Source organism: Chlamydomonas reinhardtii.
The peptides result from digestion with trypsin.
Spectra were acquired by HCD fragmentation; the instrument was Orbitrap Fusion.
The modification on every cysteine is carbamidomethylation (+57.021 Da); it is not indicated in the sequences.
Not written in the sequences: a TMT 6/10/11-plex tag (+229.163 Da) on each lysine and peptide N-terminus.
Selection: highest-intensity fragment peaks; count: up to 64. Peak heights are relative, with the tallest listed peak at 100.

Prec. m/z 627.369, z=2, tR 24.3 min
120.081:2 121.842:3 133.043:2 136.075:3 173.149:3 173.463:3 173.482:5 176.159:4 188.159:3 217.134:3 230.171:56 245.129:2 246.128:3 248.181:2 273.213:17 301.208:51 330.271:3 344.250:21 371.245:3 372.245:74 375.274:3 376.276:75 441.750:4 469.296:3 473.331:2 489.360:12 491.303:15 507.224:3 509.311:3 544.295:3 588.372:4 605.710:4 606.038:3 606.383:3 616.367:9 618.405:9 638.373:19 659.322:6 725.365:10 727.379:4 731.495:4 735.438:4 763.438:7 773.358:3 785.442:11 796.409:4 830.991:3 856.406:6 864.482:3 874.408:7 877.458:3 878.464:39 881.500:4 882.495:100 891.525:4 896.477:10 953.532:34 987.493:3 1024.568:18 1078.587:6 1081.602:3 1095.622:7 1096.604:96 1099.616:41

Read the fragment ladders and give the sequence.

With a charge of 2+, the precursor at m/z 627.369 amounts to 1252.723 Da as a neutral molecule.

y series (read from the C-terminus; start 19.018, water plus a proton):
y1 376.276: +357.258 = K(+229.16)
y2 491.303: +115.027 = D
y3 638.373: +147.070 = F
y4 785.442: +147.069 = F
y5 882.495: +97.053 = P
y6 953.532: +71.037 = A
Gap from the last y ion to MH+: 300.20 = A with the terminal +229.16

Stepping through the b ions from the N-terminus, beginning from a proton (1.007):
b1 301.208: +300.201 = A with the terminal +229.16
b2 372.245: +71.037 = A
b3 469.296: +97.051 = P
b4 616.367: +147.071 = F
b5 763.438: +147.071 = F
b6 878.464: +115.026 = D
From the last b ion to the whole peptide (MH+, less water): 357.26 = K(+229.16)

Calculated mass 1252.722 Da; matched peptide AAPFFDK.

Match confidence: 99%
Fragment ions:
376.276  y(1)
491.303  y(2)
638.373  y(3)
785.442  y(4)
882.495  y(5)
441.750  y(5)++
953.532  y(6)
301.208  b(1)
372.245  b(2)
469.296  b(3)
616.367  b(4)
763.438  b(5)
878.464  b(6)
864.482  y(5)-H2O
273.213  a(1)
344.250  a(2)
588.372  a(4)
735.438  a(5)
217.134  internal-PF-CO
245.129  internal-PF
507.224  internal-PFFD
120.081  immonium F
230.171  whole tag